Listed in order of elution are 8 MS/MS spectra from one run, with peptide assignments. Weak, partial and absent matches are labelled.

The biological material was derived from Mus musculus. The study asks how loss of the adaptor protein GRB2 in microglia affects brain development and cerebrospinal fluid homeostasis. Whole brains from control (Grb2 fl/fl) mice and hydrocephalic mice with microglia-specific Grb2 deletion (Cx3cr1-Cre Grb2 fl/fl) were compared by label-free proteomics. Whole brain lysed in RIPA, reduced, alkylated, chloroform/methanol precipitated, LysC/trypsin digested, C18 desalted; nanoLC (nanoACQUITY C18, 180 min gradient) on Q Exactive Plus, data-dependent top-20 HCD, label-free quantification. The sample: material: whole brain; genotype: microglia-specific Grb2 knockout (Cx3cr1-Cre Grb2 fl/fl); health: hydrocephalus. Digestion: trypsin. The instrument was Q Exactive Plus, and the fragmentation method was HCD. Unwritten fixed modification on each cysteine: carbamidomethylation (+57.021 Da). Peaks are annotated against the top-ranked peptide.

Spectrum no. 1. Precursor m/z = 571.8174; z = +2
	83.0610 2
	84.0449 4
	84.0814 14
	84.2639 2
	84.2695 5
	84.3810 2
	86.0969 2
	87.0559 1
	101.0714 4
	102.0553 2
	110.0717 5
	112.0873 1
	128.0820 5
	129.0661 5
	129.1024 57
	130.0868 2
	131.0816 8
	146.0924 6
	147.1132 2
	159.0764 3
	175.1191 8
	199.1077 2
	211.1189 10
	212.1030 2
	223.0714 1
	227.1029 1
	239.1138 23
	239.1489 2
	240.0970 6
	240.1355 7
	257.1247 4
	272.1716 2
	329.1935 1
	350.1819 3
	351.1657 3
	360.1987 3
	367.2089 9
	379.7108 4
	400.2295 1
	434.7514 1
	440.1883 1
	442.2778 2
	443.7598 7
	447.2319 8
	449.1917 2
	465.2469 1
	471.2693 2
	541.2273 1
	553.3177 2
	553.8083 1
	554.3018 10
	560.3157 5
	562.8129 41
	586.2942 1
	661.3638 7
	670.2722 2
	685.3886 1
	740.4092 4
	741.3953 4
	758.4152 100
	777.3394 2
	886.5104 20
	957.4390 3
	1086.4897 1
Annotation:
- y1+ +R, 175.12
- y3+ +GQ, 360.20
- y4+ +S, 447.23
- y5+ +L, 560.32
- y6+ +T, 661.36
- y7+ +P, 758.42
- y7++, 379.71
- y8+ +K, 886.51
- y8++, 443.76
- b2+ +QQ, 257.12
- y7-H2O+, 740.41
- y7-NH3+, 741.40
- y8-H2O++, 434.75
- b2-H2O+, 239.11
- b2-NH3+, 240.10
- b3-H2O+, 367.21
- b4-NH3+, 465.25
- a1+, 101.07
- parent-H2O++, 562.81
- int(PT), 199.11
- immonium Q-NH3, 84.04
- immonium K-NH3, 84.08
- immonium L/I, 86.10
- immonium R-NH3, 112.09
Match: QQKPTLSGQR [almost certain]
Intensity explained: 62%
Precursor neutral mass: 1141.620 Da

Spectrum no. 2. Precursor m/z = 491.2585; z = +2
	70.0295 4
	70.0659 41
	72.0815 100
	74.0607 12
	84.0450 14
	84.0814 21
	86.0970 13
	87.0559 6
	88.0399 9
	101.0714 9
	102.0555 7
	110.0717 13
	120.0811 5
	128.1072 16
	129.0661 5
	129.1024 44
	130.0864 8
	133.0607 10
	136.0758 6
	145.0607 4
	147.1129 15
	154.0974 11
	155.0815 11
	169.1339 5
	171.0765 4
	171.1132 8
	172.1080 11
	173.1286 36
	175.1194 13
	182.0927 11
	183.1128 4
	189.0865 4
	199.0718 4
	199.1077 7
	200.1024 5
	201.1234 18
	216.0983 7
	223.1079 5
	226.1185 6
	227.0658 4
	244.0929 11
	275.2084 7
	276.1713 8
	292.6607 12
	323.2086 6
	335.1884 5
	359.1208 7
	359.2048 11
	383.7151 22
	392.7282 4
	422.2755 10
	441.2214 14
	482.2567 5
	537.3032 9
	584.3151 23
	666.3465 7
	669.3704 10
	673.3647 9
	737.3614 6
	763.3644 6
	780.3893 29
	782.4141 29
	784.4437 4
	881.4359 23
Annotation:
- y1+ +R, 175.12
- y3+ +PS, 359.20
- y5+ +PQ, 584.32
- y5++, 292.66
- y7+ +PT, 782.41
- b2+ +QA, 200.10
- b2-H2O+, 182.09
- a1+, 101.07
- a2+, 172.11
- parent-H2O++, 482.26
- immonium P, 70.07
- immonium T, 74.06
- immonium Q-NH3, 84.05
Match: QAPTPQPSR [more likely than not]
Precursor neutral mass: 980.502 Da

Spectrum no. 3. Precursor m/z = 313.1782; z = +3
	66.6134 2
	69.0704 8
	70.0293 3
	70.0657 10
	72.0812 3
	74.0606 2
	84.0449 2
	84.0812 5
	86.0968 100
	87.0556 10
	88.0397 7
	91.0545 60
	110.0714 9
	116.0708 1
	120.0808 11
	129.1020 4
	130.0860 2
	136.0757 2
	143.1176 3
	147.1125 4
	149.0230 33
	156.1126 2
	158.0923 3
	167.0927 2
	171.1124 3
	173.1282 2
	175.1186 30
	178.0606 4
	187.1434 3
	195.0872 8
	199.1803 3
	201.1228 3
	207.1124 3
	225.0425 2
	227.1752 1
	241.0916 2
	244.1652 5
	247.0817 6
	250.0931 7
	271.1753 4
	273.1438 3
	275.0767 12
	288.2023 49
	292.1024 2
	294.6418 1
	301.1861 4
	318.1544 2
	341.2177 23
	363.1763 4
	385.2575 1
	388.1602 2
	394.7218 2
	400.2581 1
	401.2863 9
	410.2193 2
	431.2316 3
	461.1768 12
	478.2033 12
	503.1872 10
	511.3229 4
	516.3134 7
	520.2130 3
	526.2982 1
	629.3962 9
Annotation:
- y1+ +R, 175.12
- y2+ +I, 288.20
- y3+ +I, 401.29
- y4+ +D, 516.31
- y5+ +I, 629.40
- y1-NH3+, 158.09
- y2-NH3+, 271.18
- b3-NH3+, 292.10
- b5-NH3+, 520.21
- a1+, 87.06
- int(GH-CO), 167.09
- int(GH), 195.09
- int(II-CO), 199.18
- int(II), 227.18
- immonium L/I, 86.10
- immonium D, 88.04
- immonium H, 110.07
Match: NGHIDIIR [almost certain]
Intensity explained: 47%
Precursor neutral mass: 936.513 Da

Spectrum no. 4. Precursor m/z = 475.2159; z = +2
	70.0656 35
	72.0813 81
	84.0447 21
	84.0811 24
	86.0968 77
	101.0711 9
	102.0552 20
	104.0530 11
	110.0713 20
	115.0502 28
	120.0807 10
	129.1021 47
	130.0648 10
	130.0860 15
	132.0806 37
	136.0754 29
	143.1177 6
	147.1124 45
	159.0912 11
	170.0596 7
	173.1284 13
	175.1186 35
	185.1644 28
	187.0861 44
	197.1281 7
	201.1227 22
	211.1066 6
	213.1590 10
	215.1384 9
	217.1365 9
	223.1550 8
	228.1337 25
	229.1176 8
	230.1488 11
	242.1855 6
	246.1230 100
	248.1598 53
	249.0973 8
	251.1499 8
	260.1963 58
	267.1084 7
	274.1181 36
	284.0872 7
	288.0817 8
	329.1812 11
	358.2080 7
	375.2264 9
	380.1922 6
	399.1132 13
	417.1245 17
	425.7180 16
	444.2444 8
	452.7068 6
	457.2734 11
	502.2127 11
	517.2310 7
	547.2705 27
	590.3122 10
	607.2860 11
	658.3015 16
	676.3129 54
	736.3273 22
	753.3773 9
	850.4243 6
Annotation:
- y1+ +K, 147.11
- y2+ +I, 260.20
- y3+ +D, 375.23
- y5+ +GD, 547.27
- y6+ +E, 676.31
- b2+ +SW, 274.12
- y1-H2O+, 129.10
- y1-NH3+, 130.09
- y2-H2O+, 242.19
- y6-H2O+, 658.30
- a2+, 246.12
- int(GDD), 288.08
- int(EGDD), 417.12
- immonium E-H2O, 84.04
- immonium K-NH3, 84.08
- immonium L/I, 86.10
- immonium E, 102.06
- immonium W, 159.09
Match: SWEGDDIK [almost certain]
Intensity explained: 44%
Precursor neutral mass: 948.417 Da

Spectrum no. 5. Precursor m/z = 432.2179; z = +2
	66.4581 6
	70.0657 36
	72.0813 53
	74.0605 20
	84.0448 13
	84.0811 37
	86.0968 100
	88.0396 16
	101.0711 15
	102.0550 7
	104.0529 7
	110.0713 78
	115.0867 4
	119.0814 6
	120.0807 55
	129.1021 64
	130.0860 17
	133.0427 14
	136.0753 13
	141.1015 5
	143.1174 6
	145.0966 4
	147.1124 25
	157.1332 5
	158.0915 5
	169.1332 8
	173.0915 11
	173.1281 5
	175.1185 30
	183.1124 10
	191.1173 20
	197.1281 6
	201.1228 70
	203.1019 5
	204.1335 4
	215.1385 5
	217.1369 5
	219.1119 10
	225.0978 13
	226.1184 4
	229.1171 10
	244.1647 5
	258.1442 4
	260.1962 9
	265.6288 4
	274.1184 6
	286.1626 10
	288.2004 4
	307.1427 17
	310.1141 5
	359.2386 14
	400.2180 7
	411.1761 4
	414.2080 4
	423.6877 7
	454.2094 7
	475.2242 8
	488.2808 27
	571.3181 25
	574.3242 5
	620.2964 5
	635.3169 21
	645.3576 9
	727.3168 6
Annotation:
- y1+ +R, 175.12
- y2+ +I, 288.20
- y3+ +A, 359.24
- y4+ +E, 488.28
- y5+ +M(ox), 635.32
- b2+ +DL, 229.12
- y1-NH3+, 158.09
- y5-CH4SO+, 571.32
- a1+, 88.04
- a2+, 201.12
- parent-CH4SO++, 400.22
- immonium E-H2O, 84.04
- immonium L/I, 86.10
- immonium E, 102.06
- immonium M, 104.05
Match: DLM(ox)EAIR [almost certain]
Intensity explained: 34%
Precursor neutral mass: 862.421 Da

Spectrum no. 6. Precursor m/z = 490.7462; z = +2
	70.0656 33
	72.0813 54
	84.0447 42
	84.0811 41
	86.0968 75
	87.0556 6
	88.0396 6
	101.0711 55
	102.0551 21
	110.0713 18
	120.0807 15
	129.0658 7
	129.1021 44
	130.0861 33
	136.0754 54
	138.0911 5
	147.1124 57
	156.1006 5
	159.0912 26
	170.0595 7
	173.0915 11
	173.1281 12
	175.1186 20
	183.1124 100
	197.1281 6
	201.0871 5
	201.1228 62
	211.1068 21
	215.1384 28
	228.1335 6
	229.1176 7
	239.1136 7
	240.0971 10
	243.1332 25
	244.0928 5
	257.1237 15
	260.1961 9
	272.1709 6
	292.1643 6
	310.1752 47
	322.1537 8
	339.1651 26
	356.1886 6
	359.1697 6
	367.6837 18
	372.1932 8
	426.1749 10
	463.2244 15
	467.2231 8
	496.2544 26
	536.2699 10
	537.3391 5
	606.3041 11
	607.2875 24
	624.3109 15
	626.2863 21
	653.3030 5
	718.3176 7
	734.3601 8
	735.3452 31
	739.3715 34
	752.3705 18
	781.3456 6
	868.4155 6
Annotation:
- y1+ +K, 147.11
- y2+ +Y, 310.18
- y3+ +W, 496.25
- y4+ +Q, 624.31
- y5+ +Q, 752.37
- b2+ +EV, 229.12
- y1-H2O+, 129.10
- y1-NH3+, 130.09
- y2-H2O+, 292.16
- y4-H2O+, 606.30
- y4-NH3+, 607.29
- y5-NH3+, 735.35
- b2-H2O+, 211.11
- b3-H2O+, 339.17
- b4-H2O+, 467.22
- b5-H2O+, 653.30
- a1+, 102.06
- a2+, 201.12
- immonium V, 72.08
- immonium E-H2O, 84.04
- immonium K-NH3, 84.08
- immonium Q, 101.07
- immonium Y, 136.08
- immonium W, 159.09
Match: EVQQWYK [almost certain]
Intensity explained: 55%
Precursor neutral mass: 979.478 Da

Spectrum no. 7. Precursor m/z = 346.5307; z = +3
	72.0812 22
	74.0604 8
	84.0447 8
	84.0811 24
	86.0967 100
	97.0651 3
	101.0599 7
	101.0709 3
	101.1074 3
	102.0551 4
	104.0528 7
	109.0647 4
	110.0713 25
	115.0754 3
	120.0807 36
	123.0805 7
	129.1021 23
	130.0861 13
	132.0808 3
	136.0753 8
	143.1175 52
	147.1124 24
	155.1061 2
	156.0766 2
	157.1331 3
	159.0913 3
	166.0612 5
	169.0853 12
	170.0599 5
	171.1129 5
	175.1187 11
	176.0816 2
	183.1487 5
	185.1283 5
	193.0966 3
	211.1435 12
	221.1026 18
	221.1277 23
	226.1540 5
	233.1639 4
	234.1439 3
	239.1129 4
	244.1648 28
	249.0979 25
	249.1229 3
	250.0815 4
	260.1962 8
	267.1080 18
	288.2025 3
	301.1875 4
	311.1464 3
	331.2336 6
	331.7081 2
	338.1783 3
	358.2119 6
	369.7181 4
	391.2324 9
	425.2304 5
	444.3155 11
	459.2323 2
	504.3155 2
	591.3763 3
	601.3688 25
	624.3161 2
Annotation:
- y1+ +K, 147.11
- y1++, 74.06
- y2+ +P, 244.16
- y3+ +F, 391.23
- y4+ +L, 504.32
- y5+ +P, 601.37
- y5++, 301.19
- y6++ +H, 369.72
- b2+ +GL, 171.11
- y1-H2O+, 129.10
- y1-NH3+, 130.09
- y2-H2O+, 226.15
- y7-H2O++, 425.23
- a2+, 143.12
- int(PL-CO), 183.15
- int(PL), 211.14
- int(EH-CO), 239.11
- int(EH-H2O), 249.10
- int(EH), 267.11
- int(PLF), 358.21
- immonium E-H2O, 84.04
- immonium K-NH3, 84.08
- immonium L/I, 86.10
- immonium K, 101.11
- immonium E, 102.06
- immonium H, 110.07
- immonium F, 120.08
Match: GLEHPLFPK [almost certain]
Intensity explained: 69%
Precursor neutral mass: 1036.570 Da

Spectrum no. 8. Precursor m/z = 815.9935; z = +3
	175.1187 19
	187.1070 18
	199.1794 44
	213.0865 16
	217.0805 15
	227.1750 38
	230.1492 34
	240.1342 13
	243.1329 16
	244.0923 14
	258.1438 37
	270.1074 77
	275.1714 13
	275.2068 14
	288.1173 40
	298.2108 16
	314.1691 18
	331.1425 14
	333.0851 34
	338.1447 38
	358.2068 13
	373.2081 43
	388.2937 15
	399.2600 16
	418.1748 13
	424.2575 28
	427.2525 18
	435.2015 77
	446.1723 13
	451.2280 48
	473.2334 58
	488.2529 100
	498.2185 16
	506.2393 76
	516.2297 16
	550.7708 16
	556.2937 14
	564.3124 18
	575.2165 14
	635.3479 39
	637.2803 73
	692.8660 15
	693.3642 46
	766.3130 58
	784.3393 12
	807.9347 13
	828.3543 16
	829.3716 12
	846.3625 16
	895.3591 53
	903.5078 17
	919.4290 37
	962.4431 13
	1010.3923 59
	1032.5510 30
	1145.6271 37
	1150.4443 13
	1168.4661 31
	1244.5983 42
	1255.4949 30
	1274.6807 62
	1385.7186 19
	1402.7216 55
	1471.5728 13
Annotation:
- y2+ +QK, 275.17
- y3+ +C, 435.20
- y4+ +A, 506.24
- y5+ +M, 637.28
- y7+ +EE, 895.36
- y8+ +D, 1010.39
- y10+ +GT, 1168.47
- y11+ +S, 1255.49
- y13+ +TD, 1471.57
- b3+ +GTE, 288.12
- b5+ +LD, 516.23
- b8+ +CGI, 846.36
- y2-NH3+, 258.14
- y3-NH3+, 418.17
- y10-H2O+, 1150.44
- b3-H2O+, 270.11
- b5-H2O+, 498.22
- b8-H2O+, 828.35
- int(CGI), 331.14
- int(DCG), 333.09
- int(LDCG), 446.17
Match: GTELDCGIETDSGTDEEMACQK [almost certain]
Intensity explained: 37%
Precursor neutral mass: 2444.959 Da